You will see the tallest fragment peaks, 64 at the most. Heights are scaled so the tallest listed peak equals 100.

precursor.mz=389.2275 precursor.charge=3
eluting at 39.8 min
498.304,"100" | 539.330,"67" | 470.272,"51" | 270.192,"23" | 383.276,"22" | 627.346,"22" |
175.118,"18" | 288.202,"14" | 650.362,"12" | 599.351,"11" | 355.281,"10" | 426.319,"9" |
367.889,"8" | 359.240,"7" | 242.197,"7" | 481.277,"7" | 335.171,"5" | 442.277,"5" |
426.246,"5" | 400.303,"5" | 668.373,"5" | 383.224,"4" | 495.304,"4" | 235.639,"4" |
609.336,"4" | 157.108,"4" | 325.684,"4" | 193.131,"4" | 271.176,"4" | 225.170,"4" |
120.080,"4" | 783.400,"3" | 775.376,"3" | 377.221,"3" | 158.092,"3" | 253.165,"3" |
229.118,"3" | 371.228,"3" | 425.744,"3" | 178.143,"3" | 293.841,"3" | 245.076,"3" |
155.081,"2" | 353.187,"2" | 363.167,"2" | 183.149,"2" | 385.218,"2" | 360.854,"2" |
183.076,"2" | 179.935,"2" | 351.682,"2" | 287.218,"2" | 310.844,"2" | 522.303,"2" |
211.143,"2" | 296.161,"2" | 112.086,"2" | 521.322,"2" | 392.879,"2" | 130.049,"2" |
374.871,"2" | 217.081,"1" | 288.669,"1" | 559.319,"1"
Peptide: RLIDEPT(-h2o)AIR
How sure: 0.90
Could also be: none in contention
Formula: C51H88N16O15
Calculated mass: 1164.6615 Da
Precursor error: -0.7 ppm
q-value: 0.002
Precursor neutral mass: 1164.661 Da
Assignments: 498.304 is b4, 539.330 is y5, 270.192 is b2, 383.276 is b3, 627.346 is b5, 175.118 is y1, 288.202 is y2, 650.362 is y6-H2O, 599.351 is a5, 355.281 is a3, 359.240 is y3, 242.197 is a2, 481.277 is b4-NH3, 442.277 is y4, 668.373 is y6, 383.224 is precursor-H2O+++, 609.336 is b5-H2O, 157.108 is y1-H2O, 325.684 is y6-H2O++, 271.176 is y2-NH3, 783.400 is y7, 158.092 is y1-NH3, 253.165 is b2-NH3, 229.118 is internal ID, 245.076 is internal DE, 155.081 is internal T(-h2o)A, 522.303 is y5-NH3, 112.086 is R-NH3 immonium, 521.322 is y5-H2O, 217.081 is internal DE-CO

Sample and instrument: Organisms in this study: Yarrowia lipolytica and Rhodotorula toruloides. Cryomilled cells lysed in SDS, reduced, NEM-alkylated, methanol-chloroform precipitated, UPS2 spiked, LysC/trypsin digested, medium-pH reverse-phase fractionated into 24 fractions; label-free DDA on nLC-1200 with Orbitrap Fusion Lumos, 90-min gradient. Experimental condition: strain: IFO0880; material: cells; method: label-free data-dependent acquisition, Orbitrap Fusion Lumos. Proteins were proteolysed with trypsin. Acquired with HCD fragmentation.